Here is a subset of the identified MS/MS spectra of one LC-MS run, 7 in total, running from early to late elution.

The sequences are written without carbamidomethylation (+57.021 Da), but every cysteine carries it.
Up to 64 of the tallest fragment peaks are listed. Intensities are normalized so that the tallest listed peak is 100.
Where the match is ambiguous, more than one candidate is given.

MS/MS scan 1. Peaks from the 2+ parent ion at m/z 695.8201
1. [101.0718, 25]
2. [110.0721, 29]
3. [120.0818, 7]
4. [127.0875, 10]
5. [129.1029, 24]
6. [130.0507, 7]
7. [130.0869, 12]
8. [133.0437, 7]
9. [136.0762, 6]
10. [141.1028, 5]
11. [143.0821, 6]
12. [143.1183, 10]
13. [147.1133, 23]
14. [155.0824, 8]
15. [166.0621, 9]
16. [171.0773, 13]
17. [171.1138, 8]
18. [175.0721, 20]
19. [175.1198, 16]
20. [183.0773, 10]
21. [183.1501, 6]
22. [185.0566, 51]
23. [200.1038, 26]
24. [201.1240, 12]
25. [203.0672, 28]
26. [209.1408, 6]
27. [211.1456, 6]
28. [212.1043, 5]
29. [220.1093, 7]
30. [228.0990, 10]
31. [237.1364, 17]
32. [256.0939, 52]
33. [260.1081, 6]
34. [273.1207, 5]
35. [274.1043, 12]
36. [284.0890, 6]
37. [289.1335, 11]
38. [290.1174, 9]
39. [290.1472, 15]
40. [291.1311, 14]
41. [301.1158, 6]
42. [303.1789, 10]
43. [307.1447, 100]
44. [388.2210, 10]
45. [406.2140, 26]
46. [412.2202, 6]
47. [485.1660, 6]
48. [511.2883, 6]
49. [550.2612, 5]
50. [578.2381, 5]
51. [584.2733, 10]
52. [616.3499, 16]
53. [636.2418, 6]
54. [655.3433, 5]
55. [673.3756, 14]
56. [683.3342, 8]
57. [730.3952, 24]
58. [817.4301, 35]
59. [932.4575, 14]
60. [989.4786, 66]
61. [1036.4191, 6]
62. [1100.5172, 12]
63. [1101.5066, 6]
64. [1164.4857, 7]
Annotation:
ion	m/z
y1-H2O	129.1029
y1-NH3	130.0869
C(cam) immonium	133.0437
y1	147.1133
int GGP	212.1043
y2-H2O	289.1335
y2-NH3	290.1174
y2	307.1447
y3	406.2140
y5	616.3499
y6	673.3756
y7	730.3952
y8	817.4301
y9	932.4575
y10	989.4786
Candidates:
* [+42.0106]-ACKGDSGGPLVCK, 90%

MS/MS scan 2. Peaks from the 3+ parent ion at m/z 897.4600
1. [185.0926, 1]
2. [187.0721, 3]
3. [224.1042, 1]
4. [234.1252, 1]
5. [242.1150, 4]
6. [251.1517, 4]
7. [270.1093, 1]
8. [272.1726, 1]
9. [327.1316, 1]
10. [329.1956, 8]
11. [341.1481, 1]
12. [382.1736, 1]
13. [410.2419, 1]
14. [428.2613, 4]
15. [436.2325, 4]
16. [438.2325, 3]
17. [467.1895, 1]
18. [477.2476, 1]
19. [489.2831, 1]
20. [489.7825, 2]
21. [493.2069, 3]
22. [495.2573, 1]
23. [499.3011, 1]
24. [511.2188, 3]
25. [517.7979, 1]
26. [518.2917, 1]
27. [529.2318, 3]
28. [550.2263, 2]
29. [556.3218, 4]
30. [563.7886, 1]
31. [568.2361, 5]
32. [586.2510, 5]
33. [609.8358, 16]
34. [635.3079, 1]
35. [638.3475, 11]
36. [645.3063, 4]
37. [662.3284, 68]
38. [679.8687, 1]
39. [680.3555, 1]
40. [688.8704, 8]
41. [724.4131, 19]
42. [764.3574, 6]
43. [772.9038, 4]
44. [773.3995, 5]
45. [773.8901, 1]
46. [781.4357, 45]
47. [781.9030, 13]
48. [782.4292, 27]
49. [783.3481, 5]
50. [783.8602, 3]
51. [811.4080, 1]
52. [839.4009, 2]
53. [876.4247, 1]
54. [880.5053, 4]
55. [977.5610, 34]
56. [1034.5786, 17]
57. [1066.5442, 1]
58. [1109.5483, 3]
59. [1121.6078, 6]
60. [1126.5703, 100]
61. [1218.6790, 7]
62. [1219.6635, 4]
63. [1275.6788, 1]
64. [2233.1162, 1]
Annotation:
ion	m/z
int PS	185.0926
int GE	187.0721
int GPS-H2O	224.1042
int GPS	242.1150
y2	272.1726
y3	329.1956
y4	428.2613
y11^2+	489.2831
int PSGPVG	495.2573
y5	499.3011
y12^2+	517.7979
y6	556.3218
y14^2+	609.8358
y15^2+	638.3475
y16-H2O^2+	679.8687
y16-NH3^2+	680.3555
y16^2+	688.8704
y8	724.4131
y18-H2O^2+	772.9038
y18-H2O^2+ isotope	773.3995
y9	781.4357
y18^2+	781.9030
y10	880.5053
y11	977.5610
y12	1034.5786
y13	1121.6078
y15	1275.6788
Candidates:
* GPVGPAGKHGNRGETGPSGPVGPAGAVGPR, 90%

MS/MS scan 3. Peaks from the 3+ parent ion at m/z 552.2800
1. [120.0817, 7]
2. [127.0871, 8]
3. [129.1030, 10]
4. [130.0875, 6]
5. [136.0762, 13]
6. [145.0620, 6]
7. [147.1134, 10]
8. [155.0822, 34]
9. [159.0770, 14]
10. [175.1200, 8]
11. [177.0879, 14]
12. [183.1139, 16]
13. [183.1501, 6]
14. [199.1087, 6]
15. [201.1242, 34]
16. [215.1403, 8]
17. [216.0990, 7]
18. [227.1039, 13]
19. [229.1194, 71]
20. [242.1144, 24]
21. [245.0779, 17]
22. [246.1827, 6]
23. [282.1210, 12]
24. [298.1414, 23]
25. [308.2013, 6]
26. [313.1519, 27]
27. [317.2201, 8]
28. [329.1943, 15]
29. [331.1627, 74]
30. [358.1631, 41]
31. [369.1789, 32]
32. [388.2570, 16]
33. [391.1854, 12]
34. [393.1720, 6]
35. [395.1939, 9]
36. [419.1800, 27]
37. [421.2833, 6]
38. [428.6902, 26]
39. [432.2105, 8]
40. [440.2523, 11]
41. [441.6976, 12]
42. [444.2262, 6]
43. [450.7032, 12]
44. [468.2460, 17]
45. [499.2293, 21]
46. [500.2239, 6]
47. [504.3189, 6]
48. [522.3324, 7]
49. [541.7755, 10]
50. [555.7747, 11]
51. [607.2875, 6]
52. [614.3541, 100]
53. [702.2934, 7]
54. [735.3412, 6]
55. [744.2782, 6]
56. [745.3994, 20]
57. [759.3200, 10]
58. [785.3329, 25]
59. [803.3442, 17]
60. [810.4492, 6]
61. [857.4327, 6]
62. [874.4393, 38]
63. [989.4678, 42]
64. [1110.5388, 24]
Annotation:
ion	m/z
y1-H2O	129.1030
y1-NH3	130.0875
y1	147.1134
y2	246.1827
int PEA	298.1414
y3	317.2201
int IDE	358.1631
int PEAA	369.1789
y4	388.2570
int PEAAV	468.2460
y6	614.3541
y7	745.3994
y8	874.4393
y9	989.4678
Candidates:
* [+42.0106]-WPARIDEMPEAAVK, 90%

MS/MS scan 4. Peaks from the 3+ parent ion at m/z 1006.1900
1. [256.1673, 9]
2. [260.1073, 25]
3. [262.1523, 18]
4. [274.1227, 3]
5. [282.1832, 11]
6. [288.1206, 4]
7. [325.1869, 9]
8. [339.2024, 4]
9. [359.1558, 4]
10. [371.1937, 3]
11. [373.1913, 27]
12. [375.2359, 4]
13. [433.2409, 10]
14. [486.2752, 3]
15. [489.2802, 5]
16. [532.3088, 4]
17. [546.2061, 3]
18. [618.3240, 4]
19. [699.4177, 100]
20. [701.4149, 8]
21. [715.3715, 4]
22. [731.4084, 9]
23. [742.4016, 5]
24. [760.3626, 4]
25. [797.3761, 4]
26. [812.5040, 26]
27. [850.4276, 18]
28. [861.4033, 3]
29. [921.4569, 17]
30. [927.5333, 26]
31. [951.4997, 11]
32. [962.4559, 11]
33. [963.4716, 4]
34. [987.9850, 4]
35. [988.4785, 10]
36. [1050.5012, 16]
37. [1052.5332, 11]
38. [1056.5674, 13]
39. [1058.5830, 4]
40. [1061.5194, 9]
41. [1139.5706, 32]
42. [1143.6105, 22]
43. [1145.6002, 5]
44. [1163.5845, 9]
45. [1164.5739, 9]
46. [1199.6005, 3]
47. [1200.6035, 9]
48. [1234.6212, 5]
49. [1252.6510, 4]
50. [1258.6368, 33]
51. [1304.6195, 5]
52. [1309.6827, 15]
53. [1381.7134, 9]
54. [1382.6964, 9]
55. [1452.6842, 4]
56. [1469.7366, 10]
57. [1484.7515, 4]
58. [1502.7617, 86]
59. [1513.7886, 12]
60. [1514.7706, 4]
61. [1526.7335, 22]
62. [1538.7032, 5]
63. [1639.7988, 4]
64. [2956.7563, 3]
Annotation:
ion	m/z
int GVV	256.1673
y2	262.1523
int PLN	325.1869
int GVVD	371.1937
y3	375.2359
y4	489.2802
y6	699.4177
y7	812.5040
y8	927.5333
y9	1056.5674
y10	1143.6105
b21-NH3^2+	1199.6005
b10	1234.6212
y11	1258.6368
y14	1513.7886
Candidates:
* DELIPEYLNFIRGVVDSEDLPLNISR, 90%

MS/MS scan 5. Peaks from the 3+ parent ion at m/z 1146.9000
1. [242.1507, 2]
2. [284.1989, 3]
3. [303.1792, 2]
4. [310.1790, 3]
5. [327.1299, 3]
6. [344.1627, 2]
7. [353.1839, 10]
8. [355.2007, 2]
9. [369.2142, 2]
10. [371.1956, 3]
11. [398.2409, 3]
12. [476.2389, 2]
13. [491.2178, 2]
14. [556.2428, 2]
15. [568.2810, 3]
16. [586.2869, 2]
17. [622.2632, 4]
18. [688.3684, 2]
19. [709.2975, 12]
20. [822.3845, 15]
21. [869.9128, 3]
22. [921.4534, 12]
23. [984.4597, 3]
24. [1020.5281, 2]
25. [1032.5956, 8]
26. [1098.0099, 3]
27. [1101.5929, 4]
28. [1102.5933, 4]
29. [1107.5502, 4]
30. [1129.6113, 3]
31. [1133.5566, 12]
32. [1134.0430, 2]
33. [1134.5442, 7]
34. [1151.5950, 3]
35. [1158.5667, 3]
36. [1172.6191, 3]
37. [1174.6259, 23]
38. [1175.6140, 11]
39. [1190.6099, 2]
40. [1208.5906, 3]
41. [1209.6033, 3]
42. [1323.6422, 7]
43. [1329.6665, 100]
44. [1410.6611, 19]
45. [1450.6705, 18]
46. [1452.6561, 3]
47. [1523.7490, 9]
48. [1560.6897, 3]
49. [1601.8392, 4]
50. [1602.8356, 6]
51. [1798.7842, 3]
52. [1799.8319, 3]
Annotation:
ion	m/z
int ELQ-H2O	353.1839
int ELQ	371.1956
y4	491.2178
y5	622.2632
y6	709.2975
y7	822.3845
y16^2+	869.9128
y8	921.4534
y9	1020.5281
y10	1107.5502
b9	1174.6259
y11-H2O	1190.6099
y11	1208.5906
y11 isotope	1209.6033
y12	1323.6422
y13	1410.6611
y14	1523.7490
Candidates:
* LRQLYEEEIRELQSQISDTSVVLSMDNSR, 90%

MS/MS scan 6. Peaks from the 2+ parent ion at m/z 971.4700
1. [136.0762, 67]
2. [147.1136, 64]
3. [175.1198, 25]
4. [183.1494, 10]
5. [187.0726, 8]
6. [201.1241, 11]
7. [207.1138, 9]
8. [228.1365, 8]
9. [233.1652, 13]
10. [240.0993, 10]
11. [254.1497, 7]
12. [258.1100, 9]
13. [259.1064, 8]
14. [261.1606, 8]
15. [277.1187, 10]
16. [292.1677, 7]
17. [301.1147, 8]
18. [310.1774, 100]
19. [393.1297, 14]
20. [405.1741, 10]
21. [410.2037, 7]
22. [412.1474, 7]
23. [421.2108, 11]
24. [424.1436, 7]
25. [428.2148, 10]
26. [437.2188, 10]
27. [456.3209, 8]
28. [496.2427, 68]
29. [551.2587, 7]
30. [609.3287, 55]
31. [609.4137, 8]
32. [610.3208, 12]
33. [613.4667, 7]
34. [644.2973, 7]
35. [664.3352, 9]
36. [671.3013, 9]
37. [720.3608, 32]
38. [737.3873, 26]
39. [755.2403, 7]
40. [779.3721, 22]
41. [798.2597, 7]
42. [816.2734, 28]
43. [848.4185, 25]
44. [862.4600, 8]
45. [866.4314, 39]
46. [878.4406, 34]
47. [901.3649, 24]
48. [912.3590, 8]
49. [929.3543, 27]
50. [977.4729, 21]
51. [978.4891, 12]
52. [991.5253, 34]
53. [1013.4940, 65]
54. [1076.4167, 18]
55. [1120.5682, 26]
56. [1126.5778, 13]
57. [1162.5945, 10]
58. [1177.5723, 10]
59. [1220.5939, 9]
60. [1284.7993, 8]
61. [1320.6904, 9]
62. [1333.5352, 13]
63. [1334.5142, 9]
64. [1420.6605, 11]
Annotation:
ion	m/z
Y immonium	136.0762
y1	147.1136
int GE	187.0726
int LF-CO	233.1652
int EQ-H2O	240.0993
int EQ	258.1100
int LF	261.1606
int FE	277.1187
y2-H2O	292.1677
y2	310.1774
y3-H2O	421.2108
int EQLG	428.2148
y4	496.2427
y5	609.3287
y6-NH3	720.3608
y6	737.3873
y7-H2O	848.4185
y7	866.4314
y8	1013.4940
y9	1126.5778
Candidates:
* [+43.0058]-IKQNCELFEQLGEYK, 90%

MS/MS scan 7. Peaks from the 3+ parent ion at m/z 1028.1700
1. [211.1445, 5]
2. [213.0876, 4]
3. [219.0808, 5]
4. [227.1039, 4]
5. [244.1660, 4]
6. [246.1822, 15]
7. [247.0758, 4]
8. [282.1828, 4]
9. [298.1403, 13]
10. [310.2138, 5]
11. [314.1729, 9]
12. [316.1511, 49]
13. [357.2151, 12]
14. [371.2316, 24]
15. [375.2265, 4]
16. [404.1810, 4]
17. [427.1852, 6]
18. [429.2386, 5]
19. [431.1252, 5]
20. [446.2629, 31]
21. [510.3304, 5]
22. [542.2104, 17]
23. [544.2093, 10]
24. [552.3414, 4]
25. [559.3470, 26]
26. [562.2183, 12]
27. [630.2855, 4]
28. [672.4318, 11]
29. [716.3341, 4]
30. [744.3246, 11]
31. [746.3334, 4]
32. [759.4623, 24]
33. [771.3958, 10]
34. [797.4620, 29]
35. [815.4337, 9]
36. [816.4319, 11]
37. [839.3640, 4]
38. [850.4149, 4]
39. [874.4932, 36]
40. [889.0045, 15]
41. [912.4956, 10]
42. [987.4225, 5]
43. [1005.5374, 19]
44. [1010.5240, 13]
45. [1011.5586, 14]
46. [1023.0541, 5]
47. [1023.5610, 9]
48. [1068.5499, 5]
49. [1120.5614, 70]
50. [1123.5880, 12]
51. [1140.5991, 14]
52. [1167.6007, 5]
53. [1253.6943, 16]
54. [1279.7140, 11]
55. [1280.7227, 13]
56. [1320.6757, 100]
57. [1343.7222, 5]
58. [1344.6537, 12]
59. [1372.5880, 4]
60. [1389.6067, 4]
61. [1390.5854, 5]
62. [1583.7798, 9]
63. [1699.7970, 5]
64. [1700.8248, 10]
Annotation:
ion	m/z
int SM	219.0808
y2	246.1822
int MD	247.0758
int ISD-H2O	298.1403
int IAE	314.1729
int ISD	316.1511
y3-H2O	357.2151
y7-H2O^2+	371.2316
y3	375.2265
y4-NH3	429.2386
y4	446.2629
y5	559.3470
y6	672.4318
y7	759.4623
y8	874.4932
y9	1005.5374
y10	1120.5614
y12	1320.6757
Candidates:
* [+42.0106]-SQISDTSVVLSMDNSRSLDMDSIIAEVK, 90%

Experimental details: The sample originates from Homo sapiens. Conditions of this sample: material: colon mucosa biopsy (sigmoid); clinical group: healthy control; method: nanoLC C18, Q Exactive Plus, positive DDA, label-free. The fragmentation method was HCD.